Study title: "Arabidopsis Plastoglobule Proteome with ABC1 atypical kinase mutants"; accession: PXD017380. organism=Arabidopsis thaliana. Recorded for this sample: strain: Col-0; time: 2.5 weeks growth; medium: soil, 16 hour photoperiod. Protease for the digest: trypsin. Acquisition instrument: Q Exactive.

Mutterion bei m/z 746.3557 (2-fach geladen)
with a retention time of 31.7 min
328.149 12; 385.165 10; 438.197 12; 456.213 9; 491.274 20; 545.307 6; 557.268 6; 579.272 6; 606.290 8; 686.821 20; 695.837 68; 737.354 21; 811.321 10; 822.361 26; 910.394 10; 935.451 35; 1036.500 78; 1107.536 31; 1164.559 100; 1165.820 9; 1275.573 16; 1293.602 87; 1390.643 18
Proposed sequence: TPEGATLESDWSAK
Confidence: 99%
Not ruled out: none in contention
Elemental formula: C64H98N16O25 | Calculated mass: 1490.6889 Da | Error: +5.3 ppm | Explained intensity: 90% | Backbone bonds with an ion: 8 of 13 | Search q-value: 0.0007 | Precursor neutral mass: 1490.697 Da | Cleavage: one end was not made by the enzyme | Order not fixed by the main ion series: E8-S9, D10-K14
Labelled peaks: 328.149 = b3 | 385.165 = b4 | 438.197 = b5-H2O | 456.213 = b5 | 557.268 = b6 | 606.290 = y5 | 686.821 = y13-H2O++ | 695.837 = y13++ | 737.354 = p-H2O++ | 822.361 = y7 | 935.451 = y8 | 1036.500 = y9 | 1107.536 = y10 | 1164.559 = y11 | 1275.573 = y12-H2O | 1293.602 = y12 | 1390.643 = y13